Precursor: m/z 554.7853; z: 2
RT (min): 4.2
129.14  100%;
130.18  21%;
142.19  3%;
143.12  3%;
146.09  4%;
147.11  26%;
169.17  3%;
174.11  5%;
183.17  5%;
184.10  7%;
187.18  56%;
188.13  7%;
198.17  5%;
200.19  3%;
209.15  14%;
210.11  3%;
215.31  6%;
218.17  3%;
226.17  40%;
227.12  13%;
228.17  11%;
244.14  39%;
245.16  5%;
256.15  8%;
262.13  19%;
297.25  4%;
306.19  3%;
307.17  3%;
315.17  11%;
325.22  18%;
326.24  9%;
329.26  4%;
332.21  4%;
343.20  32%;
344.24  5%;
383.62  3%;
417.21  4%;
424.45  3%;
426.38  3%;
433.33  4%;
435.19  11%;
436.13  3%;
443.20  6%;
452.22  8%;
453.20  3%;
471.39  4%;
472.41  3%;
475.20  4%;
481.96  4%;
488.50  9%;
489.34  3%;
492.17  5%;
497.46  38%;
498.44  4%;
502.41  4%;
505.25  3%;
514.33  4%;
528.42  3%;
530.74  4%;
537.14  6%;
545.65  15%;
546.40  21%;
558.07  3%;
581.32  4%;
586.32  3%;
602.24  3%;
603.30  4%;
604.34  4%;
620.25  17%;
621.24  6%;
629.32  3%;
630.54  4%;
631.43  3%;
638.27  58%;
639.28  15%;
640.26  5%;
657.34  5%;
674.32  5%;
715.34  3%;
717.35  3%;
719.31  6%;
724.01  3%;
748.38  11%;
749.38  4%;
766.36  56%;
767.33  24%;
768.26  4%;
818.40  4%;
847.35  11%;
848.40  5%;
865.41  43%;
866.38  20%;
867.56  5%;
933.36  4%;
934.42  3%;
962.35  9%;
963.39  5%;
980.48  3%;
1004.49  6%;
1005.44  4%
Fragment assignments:
  147.11 y(1)
  262.13 y(2)
  452.22 y(3)
  581.32 y(4)
  638.27 y(5)
  766.36 y(6)
  865.41 y(7)
  497.46 y(8)++
  244.14 b(2)
  343.20 b(3)
  471.39 b(4)
  528.42 b(5)
  657.34 b(6)
  847.35 b(7)
  962.35 b(8)
  129.14 y(1)-H2O
  435.19 y(3)-NH3
  620.25 y(5)-H2O
  748.38 y(6)-H2O
  488.50 y(8)-H2O++
  226.17 b(2)-H2O
  325.22 b(3)-H2O
  315.17 a(3)
  545.65 parent-H2O++
  436.13 y(3)-NH3 isotope
  639.28 y(5) isotope
  767.33 y(6) isotope
  866.38 y(7) isotope
  963.39 b(8) isotope
Peptide candidates: {"DKVKGEW[+3.9949]DK": "very likely, 90%"}
Mods: oxidation to kynurenine on W7 | Elemental formula: C48H77N13O17 | Monoisotopic mass: 1107.5560 Da | Precursor mass error: +0.0 ppm | Intensity explained: 61% | Backbone bonds with an ion: 8 of 8 | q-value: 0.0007 | Measured neutral mass: 1107.556 Da | Order not shown by the fragments: none

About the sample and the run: The analysed material came from Escherichia coli. Conditions of this sample: material: cell pellet; medium: Mueller-Hinton II broth; time: overnight culture. Protein digestion was performed with trypsin. Mass spectrometer: Orbitrap Fusion Lumos. Fragmentation method: HCD. Fragment m/z values are accurate only to about 0.5.